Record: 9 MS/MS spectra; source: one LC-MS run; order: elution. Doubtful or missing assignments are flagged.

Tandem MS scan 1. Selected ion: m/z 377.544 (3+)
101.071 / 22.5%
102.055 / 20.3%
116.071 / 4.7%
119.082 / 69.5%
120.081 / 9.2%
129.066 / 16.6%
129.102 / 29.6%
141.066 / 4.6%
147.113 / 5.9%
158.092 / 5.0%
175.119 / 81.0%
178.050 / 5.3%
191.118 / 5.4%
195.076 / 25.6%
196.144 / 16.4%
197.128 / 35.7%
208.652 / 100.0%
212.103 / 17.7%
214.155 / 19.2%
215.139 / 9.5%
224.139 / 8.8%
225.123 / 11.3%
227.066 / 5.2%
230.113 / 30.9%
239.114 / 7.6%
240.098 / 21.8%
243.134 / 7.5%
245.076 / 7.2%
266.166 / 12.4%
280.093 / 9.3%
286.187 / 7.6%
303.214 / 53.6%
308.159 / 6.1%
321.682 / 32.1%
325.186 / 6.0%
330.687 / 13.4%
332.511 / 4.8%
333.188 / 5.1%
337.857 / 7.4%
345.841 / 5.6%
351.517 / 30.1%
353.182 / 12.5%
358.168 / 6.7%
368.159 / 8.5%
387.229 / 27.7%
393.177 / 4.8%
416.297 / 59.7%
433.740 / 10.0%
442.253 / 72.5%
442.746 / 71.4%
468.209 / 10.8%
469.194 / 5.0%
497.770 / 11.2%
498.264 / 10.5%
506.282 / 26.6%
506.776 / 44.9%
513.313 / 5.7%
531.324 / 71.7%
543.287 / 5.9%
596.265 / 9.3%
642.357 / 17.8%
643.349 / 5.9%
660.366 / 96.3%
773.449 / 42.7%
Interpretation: TQQLEDLKR
ID confidence: firm
Marked peaks: Q immonium = 101.071 | E immonium = 102.055 | y1-NH3 = 158.092 | y1 = 175.119 | y3++ = 208.652 | b2-H2O = 212.103 | internal LE-CO = 215.139 | internal LE-H2O = 225.123 | internal ED-H2O = 227.066 | b2 = 230.113 | internal LE = 243.134 | internal ED = 245.076 | y4++ = 266.166 | y2-NH3 = 286.187 | y2 = 303.214 | y5-H2O++ = 321.682 | y5++ = 330.687 | b3 = 358.168 | y6++ = 387.229 | y3 = 416.297 | y7-H2O++ = 442.253 | y7-NH3++ = 442.746 | y8-H2O++ = 506.282 | y8-NH3++ = 506.776 | y4-H2O = 513.313 | y4 = 531.324 | y5-H2O = 642.357 | y5 = 660.366 | y6 = 773.449

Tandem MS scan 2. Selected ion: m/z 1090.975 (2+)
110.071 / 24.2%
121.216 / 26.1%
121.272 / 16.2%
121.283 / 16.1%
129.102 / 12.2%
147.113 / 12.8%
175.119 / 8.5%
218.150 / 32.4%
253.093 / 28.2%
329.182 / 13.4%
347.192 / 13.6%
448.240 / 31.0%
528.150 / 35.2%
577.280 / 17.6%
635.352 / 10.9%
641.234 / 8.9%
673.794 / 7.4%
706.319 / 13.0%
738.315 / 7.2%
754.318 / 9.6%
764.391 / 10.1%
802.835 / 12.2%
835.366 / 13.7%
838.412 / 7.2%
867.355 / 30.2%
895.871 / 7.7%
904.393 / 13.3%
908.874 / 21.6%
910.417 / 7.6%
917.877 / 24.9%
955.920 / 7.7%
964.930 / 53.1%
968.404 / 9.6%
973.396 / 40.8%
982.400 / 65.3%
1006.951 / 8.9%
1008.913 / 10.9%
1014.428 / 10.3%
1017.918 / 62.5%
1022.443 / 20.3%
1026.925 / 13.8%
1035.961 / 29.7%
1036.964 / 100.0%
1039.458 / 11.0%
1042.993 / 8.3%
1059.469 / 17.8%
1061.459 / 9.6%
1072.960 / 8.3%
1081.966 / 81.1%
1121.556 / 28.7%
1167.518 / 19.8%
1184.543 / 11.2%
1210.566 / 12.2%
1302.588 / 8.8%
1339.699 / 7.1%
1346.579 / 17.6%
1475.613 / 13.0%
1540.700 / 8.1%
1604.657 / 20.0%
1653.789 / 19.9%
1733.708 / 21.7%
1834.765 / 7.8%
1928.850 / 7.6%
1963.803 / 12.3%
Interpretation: unknown

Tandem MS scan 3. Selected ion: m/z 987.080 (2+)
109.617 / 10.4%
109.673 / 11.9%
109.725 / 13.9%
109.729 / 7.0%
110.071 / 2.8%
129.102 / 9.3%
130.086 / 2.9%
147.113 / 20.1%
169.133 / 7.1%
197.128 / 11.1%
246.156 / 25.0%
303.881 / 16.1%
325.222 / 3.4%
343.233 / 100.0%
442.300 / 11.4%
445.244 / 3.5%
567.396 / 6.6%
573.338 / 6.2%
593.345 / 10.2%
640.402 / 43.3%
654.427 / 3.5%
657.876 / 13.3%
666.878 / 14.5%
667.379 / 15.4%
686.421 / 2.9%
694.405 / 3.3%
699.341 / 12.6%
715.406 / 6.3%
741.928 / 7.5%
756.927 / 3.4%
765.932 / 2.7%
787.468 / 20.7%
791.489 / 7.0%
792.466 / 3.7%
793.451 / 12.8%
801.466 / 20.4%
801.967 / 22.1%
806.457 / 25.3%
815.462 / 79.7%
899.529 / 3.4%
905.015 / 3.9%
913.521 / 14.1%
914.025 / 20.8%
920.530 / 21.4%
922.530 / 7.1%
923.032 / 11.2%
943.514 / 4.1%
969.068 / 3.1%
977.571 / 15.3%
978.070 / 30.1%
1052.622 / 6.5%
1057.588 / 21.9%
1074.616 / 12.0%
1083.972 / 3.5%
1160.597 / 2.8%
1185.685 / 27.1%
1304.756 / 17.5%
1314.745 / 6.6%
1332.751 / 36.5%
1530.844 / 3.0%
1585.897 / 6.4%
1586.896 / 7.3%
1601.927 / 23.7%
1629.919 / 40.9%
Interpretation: RLLALSHEHKFPTVPVK with an M+1 precursor
ID confidence: firm
Marked peaks: H immonium = 110.071 | y1-H2O = 129.102 | y1-NH3 = 130.086 | y1 = 147.113 | internal VP-CO = 169.133 | internal VP = 197.128 | y3-H2O = 325.222 | y3 = 343.233 | y4 = 442.300 | internal FPTV = 445.244 | b5 = 567.396 | b10++ = 593.345 | y6 = 640.402 | b6 = 654.427 | b11-H2O++ = 657.876 | b11++ = 666.878 | b11++ M+1 = 667.379 | b12++ = 715.406 | b13-H2O++ = 756.927 | b13++ = 765.932 | y7 = 787.468 | b7 = 791.489 | b14-H2O++ = 806.457 | b14++ = 815.462 | y16-H2O++ = 899.529 | b16-NH3++ = 905.015 | b16++ = 913.521 | b16++ M+1 = 914.025 | b8 = 920.530 | parent-H2O++ = 977.571 | parent-NH3++ = 978.070 | y9 = 1052.622 | b9 = 1057.588 | b10 = 1185.685 | a11 = 1304.756 | b11-H2O = 1314.745 | b11 = 1332.751 | b13 = 1530.844 | a14 = 1601.927 | b14 = 1629.919

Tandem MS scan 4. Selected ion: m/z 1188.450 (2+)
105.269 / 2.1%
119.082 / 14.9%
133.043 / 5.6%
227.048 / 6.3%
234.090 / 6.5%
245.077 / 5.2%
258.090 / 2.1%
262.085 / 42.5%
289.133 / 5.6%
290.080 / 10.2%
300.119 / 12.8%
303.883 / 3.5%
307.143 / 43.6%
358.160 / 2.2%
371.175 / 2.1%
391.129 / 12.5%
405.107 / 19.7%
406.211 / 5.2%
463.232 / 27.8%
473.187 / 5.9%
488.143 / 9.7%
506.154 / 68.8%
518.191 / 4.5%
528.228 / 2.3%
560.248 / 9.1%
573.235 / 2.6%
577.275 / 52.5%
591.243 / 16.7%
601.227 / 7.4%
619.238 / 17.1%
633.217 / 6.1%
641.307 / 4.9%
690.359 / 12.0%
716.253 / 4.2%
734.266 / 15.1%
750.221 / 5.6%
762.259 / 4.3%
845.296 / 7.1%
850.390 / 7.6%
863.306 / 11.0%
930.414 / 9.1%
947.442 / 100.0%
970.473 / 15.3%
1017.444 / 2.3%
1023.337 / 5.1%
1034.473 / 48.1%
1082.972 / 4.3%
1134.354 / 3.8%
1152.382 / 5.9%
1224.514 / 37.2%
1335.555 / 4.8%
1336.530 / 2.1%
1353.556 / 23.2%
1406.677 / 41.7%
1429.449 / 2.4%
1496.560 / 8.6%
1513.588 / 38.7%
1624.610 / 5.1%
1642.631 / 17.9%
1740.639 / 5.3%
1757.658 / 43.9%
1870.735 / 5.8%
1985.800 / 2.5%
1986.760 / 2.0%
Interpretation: TC[+57.0215]Q[+0.9840]DIDEC[+57.0215]ADSEAC[+57.0215]GEARC[+57.0215]K
ID confidence: good
Marked peaks: C(cam) immonium = 133.043 | a2 = 234.090 | internal Q[+0.9840]D = 245.077 | b2 = 262.085 | y2-H2O = 289.133 | internal C[+57.0215]Q[+0.9840] = 290.080 | y2 = 307.143 | internal Q[+0.9840]DI = 358.160 | b3 = 391.129 | internal C[+57.0215]Q[+0.9840]D = 405.107 | internal Q[+0.9840]DID = 473.187 | b4-H2O = 488.143 | b4 = 506.154 | internal C[+57.0215]Q[+0.9840]DI = 518.191 | a5 = 591.243 | b5-H2O = 601.227 | b5 = 619.238 | b6-H2O = 716.253 | b6 = 734.266 | b7-H2O = 845.296 | b7 = 863.306 | b8 = 1023.337 | y12-H2O = 1335.555 | y12-NH3 = 1336.530 | y12 = 1353.556 | y13-NH3 = 1496.560 | y13 = 1513.588 | y14-H2O = 1624.610 | y14 = 1642.631 | y15-NH3 = 1740.639 | y15 = 1757.658 | y16 = 1870.735

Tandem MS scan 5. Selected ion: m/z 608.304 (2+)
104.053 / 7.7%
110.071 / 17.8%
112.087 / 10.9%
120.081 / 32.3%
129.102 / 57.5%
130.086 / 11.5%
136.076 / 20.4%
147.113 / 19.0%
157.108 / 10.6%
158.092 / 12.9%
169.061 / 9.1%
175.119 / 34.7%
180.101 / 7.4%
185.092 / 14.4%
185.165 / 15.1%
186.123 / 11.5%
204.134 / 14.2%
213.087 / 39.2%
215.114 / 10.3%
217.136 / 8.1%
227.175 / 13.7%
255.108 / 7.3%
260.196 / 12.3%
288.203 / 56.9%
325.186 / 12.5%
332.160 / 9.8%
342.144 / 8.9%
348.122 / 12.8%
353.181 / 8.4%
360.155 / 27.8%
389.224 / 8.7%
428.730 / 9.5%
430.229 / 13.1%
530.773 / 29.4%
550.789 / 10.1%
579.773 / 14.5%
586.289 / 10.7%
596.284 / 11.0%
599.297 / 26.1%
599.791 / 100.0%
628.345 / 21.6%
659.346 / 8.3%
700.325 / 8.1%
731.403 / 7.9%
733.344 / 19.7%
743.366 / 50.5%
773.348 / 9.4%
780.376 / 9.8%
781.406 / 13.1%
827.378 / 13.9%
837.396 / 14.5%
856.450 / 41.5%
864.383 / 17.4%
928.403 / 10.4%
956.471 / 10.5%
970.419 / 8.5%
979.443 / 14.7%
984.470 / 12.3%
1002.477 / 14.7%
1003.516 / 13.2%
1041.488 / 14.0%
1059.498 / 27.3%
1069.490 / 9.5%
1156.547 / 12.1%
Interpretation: RGGTW[+3.9949]FAGFGR
ID confidence: good
Marked peaks: R-NH3 immonium = 112.087 | F immonium = 120.081 | y1-H2O = 157.108 | y1-NH3 = 158.092 | y1 = 175.119 | y2-NH3 = 215.114 | parent-H2O++ = 599.297 | parent-NH3++ = 599.791 | b7 = 780.376 | y7-NH3 = 827.378 | b8 = 837.396 | a9 = 956.471 | b9 = 984.470 | y9 = 1002.477 | b10 = 1041.488 | y10 = 1059.498

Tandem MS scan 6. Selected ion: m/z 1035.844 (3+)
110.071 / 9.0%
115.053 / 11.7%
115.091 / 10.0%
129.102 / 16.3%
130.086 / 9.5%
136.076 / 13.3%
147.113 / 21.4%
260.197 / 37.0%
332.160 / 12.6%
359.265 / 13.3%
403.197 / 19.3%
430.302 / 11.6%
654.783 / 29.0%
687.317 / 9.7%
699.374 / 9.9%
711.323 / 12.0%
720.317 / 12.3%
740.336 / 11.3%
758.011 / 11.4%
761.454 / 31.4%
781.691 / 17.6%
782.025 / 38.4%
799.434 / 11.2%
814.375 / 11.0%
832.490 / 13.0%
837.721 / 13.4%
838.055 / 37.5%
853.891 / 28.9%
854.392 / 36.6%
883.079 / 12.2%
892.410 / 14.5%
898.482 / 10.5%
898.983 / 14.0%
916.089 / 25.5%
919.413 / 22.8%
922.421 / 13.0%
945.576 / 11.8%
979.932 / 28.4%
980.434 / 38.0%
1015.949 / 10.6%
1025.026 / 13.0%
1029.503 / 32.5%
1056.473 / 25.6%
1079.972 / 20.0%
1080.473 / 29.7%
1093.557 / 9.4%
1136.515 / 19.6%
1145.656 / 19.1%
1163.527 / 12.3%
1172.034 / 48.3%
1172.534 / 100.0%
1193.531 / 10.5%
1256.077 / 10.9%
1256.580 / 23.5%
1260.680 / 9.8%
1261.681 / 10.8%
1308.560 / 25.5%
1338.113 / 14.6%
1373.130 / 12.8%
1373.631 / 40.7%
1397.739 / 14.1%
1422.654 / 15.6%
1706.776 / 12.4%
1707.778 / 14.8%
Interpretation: FRDEELEHHDIGLDHDAELAPAYAVLK with an M+2 precursor
ID confidence: firm
Marked peaks: H immonium = 110.071 | y1-H2O = 129.102 | y1-NH3 = 130.086 | Y immonium = 136.076 | y1 = 147.113 | y2 = 260.197 | internal PAY = 332.160 | y3 = 359.265 | internal APAY = 403.197 | y4 = 430.302 | b10++ = 654.783 | y13++ = 699.374 | b11++ = 711.323 | y7 = 761.454 | y8 = 832.490 | b14++ = 853.891 | b14++ M+1 = 854.392 | y17++ = 898.482 | y17++ M+1 = 898.983 | b7 = 919.413 | b15++ = 922.421 | y9 = 945.576 | b16++ = 979.932 | b16++ M+1 = 980.434 | parent-NH3+++ = 1029.503 | b8 = 1056.473 | b18++ = 1079.972 | b18++ M+1 = 1080.473 | b19++ = 1136.515 | y11 = 1145.656 | b20-NH3++ = 1163.527 | b20++ = 1172.034 | b20++ M+1 = 1172.534 | b9 = 1193.531 | b22++ = 1256.077 | b22++ M+1 = 1256.580 | y12 = 1260.680 | y12 M+1 = 1261.681 | b10 = 1308.560 | b24++ = 1373.130 | b24++ M+1 = 1373.631 | y13 = 1397.739 | b25++ = 1422.654 | b14 = 1706.776 | b14 M+1 = 1707.778

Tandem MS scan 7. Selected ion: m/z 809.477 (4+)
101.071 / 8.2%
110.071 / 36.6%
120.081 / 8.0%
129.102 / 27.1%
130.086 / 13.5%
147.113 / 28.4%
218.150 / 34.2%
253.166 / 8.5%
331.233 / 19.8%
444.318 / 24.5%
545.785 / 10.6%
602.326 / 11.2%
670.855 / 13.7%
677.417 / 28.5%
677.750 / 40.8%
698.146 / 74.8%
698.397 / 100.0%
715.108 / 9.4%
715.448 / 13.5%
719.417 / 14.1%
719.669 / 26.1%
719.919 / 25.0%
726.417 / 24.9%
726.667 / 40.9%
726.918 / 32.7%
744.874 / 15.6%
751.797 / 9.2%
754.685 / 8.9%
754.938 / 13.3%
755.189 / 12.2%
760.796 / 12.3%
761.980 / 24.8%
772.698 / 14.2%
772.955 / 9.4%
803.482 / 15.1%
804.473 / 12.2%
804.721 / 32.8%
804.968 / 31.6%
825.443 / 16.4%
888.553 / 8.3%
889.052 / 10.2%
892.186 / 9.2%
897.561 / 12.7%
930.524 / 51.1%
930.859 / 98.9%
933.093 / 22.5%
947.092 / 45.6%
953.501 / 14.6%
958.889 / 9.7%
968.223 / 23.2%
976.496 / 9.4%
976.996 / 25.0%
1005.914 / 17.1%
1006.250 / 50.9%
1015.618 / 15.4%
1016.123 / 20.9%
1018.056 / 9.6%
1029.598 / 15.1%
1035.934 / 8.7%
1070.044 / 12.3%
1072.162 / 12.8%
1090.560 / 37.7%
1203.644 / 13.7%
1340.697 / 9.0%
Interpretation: LRLVGRPPLPVPAVGIGTVHLHQHEDILAK with an M+2 precursor
ID confidence: good
Marked peaks: Q immonium = 101.071 | H immonium = 110.071 | y1-H2O = 129.102 | y1-NH3 = 130.086 | y1 = 147.113 | y2 = 218.150 | b2-NH3 = 253.166 | y3 = 331.233 | y4 = 444.318 | y9++ = 545.785 | y10++ = 602.326 | y11++ = 670.855 | b20+++ = 677.417 | b20+++ M+1 = 677.750 | b21+++ = 715.108 | b21+++ M+1 = 715.448 | b22+++ = 760.796 | b15++ = 761.980 | b23+++ = 803.482 | parent-H2O++++ = 804.473 | parent-NH3++++ = 804.721 | parent-NH3++++ M+1 = 804.968 | y7 = 825.443 | b18-H2O++ = 888.553 | b18-NH3++ = 889.052 | b25+++ = 892.186 | b18++ = 897.561 | b26+++ = 930.524 | b26+++ M+1 = 930.859 | b19++ = 947.092 | y8 = 953.501 | b27+++ = 968.223 | b28+++ = 1005.914 | b28+++ M+1 = 1006.250 | b20++ = 1015.618 | b20++ M+1 = 1016.123 | y19++ = 1018.056 | b29+++ = 1029.598 | b21++ = 1072.162 | y9 = 1090.560 | y10 = 1203.644 | y11 = 1340.697

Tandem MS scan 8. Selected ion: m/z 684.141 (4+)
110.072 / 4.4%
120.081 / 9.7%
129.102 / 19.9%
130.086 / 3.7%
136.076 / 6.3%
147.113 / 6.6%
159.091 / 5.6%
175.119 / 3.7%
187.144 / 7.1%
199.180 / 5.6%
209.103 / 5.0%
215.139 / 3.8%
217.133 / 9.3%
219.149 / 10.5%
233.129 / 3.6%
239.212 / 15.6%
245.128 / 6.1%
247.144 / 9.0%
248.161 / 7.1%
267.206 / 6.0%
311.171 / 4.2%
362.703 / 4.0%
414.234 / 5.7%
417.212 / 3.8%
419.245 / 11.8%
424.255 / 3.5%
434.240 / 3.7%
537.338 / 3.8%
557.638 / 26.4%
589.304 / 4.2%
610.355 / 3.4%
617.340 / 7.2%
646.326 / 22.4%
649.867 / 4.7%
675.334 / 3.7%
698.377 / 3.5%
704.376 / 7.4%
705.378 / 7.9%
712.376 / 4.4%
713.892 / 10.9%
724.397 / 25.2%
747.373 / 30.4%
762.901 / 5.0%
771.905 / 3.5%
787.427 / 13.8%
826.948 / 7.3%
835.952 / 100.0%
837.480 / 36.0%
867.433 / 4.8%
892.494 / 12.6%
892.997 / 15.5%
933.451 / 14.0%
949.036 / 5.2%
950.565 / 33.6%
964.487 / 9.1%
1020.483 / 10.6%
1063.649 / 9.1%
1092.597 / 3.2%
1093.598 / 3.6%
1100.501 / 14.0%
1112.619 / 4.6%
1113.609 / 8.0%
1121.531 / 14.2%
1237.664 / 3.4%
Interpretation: KVGEPVNLLIPFQGKPRPQ[+0.9840]VTWTK
ID confidence: fair
Alternative assignments: KVGEPVNLLIPFQ[+0.9840]GKPRPQVTWTK (speculative)
Same sequence; the site is what is uncertain.
Marked peaks (best match): F immonium = 120.081 | y1-H2O = 129.102 | y1-NH3 = 130.086 | y1 = 147.113 | W immonium = 159.091 | internal PF-CO = 217.133 | internal PF = 245.128 | b5-H2O++ = 247.144 | y2 = 248.161 | internal PVN = 311.171 | b7++ = 362.703 | b4 = 414.234 | y3-NH3 = 417.212 | b8++ = 419.245 | internal PVNL = 424.255 | y3 = 434.240 | internal PVNLL = 537.338 | y14+++ = 557.638 | b6 = 610.355 | y11++ = 649.867 | y12-NH3++ = 705.378 | y12++ = 713.892 | b7 = 724.397 | y13++ = 787.427 | y14-H2O++ = 826.948 | y14++ = 835.952 | b8 = 837.480 | y15++ = 892.494 | y15++ M+1 = 892.997 | y16++ = 949.036 | b9 = 950.565 | b10 = 1063.649 | y9 = 1113.609

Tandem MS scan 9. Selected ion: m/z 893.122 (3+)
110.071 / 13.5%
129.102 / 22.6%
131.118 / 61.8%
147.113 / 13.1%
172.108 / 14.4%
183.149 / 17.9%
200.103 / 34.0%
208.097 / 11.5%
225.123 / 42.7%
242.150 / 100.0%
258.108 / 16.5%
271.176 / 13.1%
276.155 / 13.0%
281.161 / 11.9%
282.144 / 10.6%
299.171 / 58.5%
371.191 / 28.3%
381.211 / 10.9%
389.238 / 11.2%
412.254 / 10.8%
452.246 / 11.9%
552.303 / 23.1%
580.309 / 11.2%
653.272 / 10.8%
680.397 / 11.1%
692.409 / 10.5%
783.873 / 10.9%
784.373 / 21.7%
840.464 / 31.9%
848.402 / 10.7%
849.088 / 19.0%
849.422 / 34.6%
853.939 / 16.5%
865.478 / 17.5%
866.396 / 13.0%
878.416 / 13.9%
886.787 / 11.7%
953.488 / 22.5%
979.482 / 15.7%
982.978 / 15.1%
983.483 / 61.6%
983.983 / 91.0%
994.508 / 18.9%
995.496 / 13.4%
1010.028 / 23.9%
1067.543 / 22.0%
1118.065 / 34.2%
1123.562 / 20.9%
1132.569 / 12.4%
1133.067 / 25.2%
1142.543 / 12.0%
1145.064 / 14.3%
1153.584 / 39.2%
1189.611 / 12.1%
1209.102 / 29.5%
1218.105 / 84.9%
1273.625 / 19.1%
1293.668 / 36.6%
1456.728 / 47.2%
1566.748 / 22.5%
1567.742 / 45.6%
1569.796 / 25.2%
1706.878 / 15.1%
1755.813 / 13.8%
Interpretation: IQEATDLAQHLYGLEEGQKYIEK with an M+1 precursor
ID confidence: firm
Marked peaks: H immonium = 110.071 | y1-H2O = 129.102 | y1 = 147.113 | internal AQ-CO = 172.108 | internal AQ = 200.103 | b2-NH3 = 225.123 | b2 = 242.150 | internal QE = 258.108 | y2 = 276.155 | b3 = 371.191 | y3 = 389.238 | y4 = 552.303 | y5 = 680.397 | y14++ = 853.939 | y7 = 865.478 | parent-H2O+++ = 886.787 | y16++ = 953.488 | y17++ = 1010.028 | y18++ = 1067.543 | y19++ = 1118.065 | y9 = 1123.562 | y20-NH3++ = 1145.064 | y20++ = 1153.584 | y21-H2O++ = 1209.102 | y21++ = 1218.105 | y22-NH3++ = 1273.625 | y11 = 1293.668 | y12 = 1456.728 | y14 = 1706.878

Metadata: This one is from Homo sapiens. Sample conditions: material: right atrium biopsy; clinical group: mitral valve regurgitation; fraction: 6. Proteolytic enzyme: trypsin. Instrument: Q Exactive, HCD.